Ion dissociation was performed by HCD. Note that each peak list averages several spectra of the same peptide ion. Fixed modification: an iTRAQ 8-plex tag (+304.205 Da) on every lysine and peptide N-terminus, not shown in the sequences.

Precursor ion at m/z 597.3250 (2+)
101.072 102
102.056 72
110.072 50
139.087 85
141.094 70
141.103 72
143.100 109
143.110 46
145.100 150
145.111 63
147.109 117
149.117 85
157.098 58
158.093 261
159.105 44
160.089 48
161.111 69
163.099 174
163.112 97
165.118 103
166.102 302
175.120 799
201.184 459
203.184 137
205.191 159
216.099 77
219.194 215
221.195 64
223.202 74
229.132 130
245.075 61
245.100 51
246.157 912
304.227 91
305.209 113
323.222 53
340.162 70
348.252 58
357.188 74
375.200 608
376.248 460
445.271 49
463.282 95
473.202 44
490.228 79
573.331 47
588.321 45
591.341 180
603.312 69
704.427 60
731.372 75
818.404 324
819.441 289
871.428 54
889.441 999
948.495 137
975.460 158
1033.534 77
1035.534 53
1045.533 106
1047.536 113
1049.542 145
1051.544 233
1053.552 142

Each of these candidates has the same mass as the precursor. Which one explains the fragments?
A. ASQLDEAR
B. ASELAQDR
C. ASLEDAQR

Choice A, ASQLDEAR. Number of matched b and y ions: 12 for A, 5 for B and 5 for C.

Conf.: secure
Fragment assignments: 101.072 [immonium Q] | 102.056 [immonium E] | 158.093 [y1-NH3] | 175.120 [y1] | 216.099 [SQ internal] | 229.132 [y2-NH3] | 245.075 [DE internal] | 246.157 [y2] | 305.209 [tag ion] | 348.252 [a1] | 357.188 [y3-H2O] | 375.200 [y3] | 376.248 [b1] | 445.271 [b2-H2O] | 463.282 [b2] | 473.202 [y4-NH3] | 490.228 [y4] | 573.331 [b3-H2O] | 588.321 [prec-H2O²⁺] | 591.341 [b3] | 603.312 [y5] | 704.427 [b4] | 731.372 [y6] | 818.404 [y7] | 948.495 [b6]